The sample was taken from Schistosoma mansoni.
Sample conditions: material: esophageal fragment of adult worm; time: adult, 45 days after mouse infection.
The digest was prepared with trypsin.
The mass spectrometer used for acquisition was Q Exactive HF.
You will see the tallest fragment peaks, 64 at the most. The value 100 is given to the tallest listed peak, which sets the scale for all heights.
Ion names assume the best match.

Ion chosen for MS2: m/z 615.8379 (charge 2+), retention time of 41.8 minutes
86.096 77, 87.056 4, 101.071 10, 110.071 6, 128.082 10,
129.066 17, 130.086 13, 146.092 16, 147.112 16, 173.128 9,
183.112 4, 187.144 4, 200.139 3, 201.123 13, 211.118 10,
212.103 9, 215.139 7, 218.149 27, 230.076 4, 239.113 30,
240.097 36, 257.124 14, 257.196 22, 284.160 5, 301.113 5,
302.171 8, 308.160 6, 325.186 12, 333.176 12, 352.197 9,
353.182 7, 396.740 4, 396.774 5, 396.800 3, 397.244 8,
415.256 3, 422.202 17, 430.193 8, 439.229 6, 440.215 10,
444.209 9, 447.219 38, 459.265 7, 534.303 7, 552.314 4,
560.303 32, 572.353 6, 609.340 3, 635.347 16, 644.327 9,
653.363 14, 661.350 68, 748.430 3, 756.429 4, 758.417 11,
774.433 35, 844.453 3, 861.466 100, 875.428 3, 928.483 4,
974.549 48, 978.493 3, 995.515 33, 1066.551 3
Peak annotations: 147.11: y1 +K, 218.15: y2 +A, 333.18: y3 +D, 447.22: y4 +N, 560.30: y5 +I, 661.35: y6 +T, 774.43: y7 +L, 861.47: y8 +S, 974.55: y9 +I, 257.12: b2 +QQ, 130.09: y1-NH3, 200.14: y2-H2O, 201.12: y2-NH3, 430.19: y4-NH3, 644.33: y6-NH3, 756.43: y7-H2O, 239.11: b2-H2O, 240.10: b2-NH3, 352.20: b3-H2O, 353.18: b3-NH3, 439.23: b4-H2O, 440.22: b4-NH3, 552.31: b5-H2O, 653.36: b6-H2O, 995.52: b9-H2O, 1066.55: b10-H2O, 101.07: a1, 187.14: int LT-CO, 215.14: int LT, 230.08: int ND, 284.16: int SLT-H2O, 301.11: int NDA, 302.17: int SLT, 415.26: int ISLT, 444.21: int TIND, 86.10: imm L/I, 87.06: imm N
Sequence: QQISLTINDAK (99%)
Mods: none; Calculated mass: 1229.6616 Da; Mass error: -0.3 ppm; Share of listed intensity explained: 76%; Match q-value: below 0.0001; Order not fixed by the main ion series: none